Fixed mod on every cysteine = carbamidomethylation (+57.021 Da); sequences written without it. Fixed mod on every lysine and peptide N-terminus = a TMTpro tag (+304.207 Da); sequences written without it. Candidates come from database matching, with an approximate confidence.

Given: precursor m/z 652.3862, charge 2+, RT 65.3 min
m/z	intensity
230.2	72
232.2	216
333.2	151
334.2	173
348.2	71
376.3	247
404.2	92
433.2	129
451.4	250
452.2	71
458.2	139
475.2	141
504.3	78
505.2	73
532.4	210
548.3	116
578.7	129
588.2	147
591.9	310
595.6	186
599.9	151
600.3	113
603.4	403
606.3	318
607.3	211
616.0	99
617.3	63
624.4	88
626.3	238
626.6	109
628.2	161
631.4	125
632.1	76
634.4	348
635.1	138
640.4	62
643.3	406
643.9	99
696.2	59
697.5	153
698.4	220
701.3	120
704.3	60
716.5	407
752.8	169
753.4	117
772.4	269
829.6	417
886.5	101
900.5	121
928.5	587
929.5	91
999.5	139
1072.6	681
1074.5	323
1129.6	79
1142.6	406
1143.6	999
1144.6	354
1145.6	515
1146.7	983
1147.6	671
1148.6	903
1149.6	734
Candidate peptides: {"AGVALLGGEGR": "99%"}
Monoisotopic mass: 1302.7580 Da
Share of listed intensity explained: 32%
Bond coverage: 9 of 10
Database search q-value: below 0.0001
Order taken from the database: G8-E9
Matched peaks:
| m/z | ion |
|---|---|
| 232.2 | y2 |
| 348.2 | a1 |
| 376.3 | b1 |
| 433.2 | b2 |
| 458.2 | y5-NH3 |
| 475.2 | y5 |
| 504.3 | a3 |
| 532.4 | b3 |
| 588.2 | y6 |
| 603.4 | b4 |
| 643.3 | p-H2O 2+ |
| 698.4 | b5-H2O |
| 701.3 | y7 |
| 716.5 | b5 |
| 772.4 | y8 |
| 829.6 | b6 |
| 886.5 | b7 |
| 928.5 | y10 |
| 929.5 | y10 isotope |
| 1072.6 | b9 |
| 1129.6 | b10 |

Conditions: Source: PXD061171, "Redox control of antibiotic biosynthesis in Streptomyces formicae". The sample originates from Streptomyces formicae. Conditions of this sample: material: whole-cell biomass; medium: SFM agar; time: 5 days growth. Digest: trypsin. Fragmentation: CID; instrument: Orbitrap Eclipse. Fragment masses are of low resolution, good to about 0.5 m/z.